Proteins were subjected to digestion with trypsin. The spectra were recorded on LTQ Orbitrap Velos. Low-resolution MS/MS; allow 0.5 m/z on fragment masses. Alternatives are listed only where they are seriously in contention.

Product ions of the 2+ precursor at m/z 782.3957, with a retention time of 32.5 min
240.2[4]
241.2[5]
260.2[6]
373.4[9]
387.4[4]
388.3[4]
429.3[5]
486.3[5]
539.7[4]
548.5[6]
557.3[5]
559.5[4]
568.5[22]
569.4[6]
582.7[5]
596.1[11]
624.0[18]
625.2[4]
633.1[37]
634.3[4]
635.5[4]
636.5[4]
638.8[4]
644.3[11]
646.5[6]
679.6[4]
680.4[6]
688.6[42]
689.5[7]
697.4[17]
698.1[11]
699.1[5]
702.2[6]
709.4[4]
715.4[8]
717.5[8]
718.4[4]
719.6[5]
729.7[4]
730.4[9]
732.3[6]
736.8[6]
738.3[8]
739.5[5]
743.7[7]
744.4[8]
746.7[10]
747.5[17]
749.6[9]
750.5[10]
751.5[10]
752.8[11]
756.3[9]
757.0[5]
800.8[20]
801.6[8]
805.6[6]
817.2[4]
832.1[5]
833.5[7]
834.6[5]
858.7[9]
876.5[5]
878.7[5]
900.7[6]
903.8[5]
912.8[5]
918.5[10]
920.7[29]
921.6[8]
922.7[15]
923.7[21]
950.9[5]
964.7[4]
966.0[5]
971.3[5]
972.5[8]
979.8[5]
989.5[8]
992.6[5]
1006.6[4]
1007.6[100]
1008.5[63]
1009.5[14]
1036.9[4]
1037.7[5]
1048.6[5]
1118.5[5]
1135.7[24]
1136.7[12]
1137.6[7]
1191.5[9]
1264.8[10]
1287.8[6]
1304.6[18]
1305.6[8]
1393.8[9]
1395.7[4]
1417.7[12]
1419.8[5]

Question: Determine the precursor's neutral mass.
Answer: The calculation (m/z − 1.00728) × 2 returns 1562.777 Da.

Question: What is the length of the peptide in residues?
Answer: 13 residues.

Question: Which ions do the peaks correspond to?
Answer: 260.2 y2 | 373.4 y3 | 486.3 y4 | 646.5 y5 | 920.7 y7 | 1007.6 y8 | 1135.7 y9 | 568.5 y9^2 | 1264.8 y10 | 633.1 y10^2 | 1393.8 y11 | 697.4 y11^2 | 429.3 b4 | 557.3 b5 | 644.3 b6 | 918.5 b8 | 1191.5 b10 | 1304.6 b11 | 1417.7 b12 | 989.5 y8-H2O | 624.0 y10-H2O^2 | 688.6 y11-H2O^2 | 921.6 y7 13C | 1008.5 y8 13C | 1136.7 y9 13C | 1305.6 b11 13C

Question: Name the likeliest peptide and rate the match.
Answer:
#1 AVEEKSC[Carbamidomethyl]NC[Carbamidomethyl]LLLK (very high)

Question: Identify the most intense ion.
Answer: Peak m/z 1007.6 -> y8: the last 8 residues (SCNCLLLK), charge 1+.

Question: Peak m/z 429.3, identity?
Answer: What appears at m/z 429.3 is b4, namely the first 4 residues (AVEE), charge 1+.